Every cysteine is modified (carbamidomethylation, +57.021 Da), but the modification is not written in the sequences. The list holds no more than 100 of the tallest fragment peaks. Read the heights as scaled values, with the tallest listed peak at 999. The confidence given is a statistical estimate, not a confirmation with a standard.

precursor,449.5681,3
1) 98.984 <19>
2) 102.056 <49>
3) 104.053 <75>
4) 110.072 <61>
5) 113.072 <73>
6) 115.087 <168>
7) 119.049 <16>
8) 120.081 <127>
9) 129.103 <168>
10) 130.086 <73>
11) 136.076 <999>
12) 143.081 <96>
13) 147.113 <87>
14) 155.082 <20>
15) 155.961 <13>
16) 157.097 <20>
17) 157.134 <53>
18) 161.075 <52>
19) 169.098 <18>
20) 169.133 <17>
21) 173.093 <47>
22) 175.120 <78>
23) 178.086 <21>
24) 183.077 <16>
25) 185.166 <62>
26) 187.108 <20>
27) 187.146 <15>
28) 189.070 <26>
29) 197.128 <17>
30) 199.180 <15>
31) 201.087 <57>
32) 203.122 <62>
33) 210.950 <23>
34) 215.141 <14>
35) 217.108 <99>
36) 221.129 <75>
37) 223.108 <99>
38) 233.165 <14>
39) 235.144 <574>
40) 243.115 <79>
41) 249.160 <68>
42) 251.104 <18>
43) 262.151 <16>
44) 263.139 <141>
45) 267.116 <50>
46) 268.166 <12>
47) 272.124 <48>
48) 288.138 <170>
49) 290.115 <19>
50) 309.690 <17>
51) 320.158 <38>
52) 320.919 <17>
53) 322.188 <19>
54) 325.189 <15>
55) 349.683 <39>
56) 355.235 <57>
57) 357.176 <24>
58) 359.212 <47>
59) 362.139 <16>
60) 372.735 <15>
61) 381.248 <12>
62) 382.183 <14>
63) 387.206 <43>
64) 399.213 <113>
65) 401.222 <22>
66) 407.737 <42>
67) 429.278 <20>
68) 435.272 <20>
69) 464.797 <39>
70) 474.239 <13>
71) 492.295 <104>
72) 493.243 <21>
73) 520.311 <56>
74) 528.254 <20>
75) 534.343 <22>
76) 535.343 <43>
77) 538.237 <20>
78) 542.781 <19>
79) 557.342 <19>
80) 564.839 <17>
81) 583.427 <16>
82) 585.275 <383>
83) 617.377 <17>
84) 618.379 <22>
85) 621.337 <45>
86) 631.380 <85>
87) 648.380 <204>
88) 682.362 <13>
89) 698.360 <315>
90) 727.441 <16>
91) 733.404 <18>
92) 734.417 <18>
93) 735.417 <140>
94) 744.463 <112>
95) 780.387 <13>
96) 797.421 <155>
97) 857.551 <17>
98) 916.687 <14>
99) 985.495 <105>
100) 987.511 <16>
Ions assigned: 175.12 = y1 +R, 262.15 = y2 +S, 399.21 = y3 +H, 528.25 = y4 +E, 585.28 = y5 +G, 698.36 = y6 +I, 349.68 = y6++, 797.42 = y7 +V, 985.50 = y9 +GM, 493.24 = y9++, 542.78 = y10++ +V, 263.14 = b2 +VY, 382.18 = y3-NH3, 780.39 = y7-NH3, 401.22 = b4-H2O, 235.14 = a2, 129.10 = int. VG-CO, 157.10 = int. VG, 161.08 = int. GM-CO, 189.07 = int. GM, 288.14 = int. VGM, 387.21 = int. VGMV, 102.06 = immonium E, 104.05 = immonium M, 110.07 = immonium H, 136.08 = immonium Y
Candidates:
1. VYVGMVIGEHSR: 0.99
Mods: none
Elemental formula: C59H95N17O17S
Theoretical neutral mass: 1345.6813 Da
Error: +0.9 ppm
Bond coverage: 9 of 11
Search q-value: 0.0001
Residues the ladder does not order: V1-Y2, G4-M5

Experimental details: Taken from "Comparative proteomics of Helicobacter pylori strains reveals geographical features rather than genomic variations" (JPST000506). Sample conditions: organism: Helicobacter pylori. Cleavage enzyme: trypsin.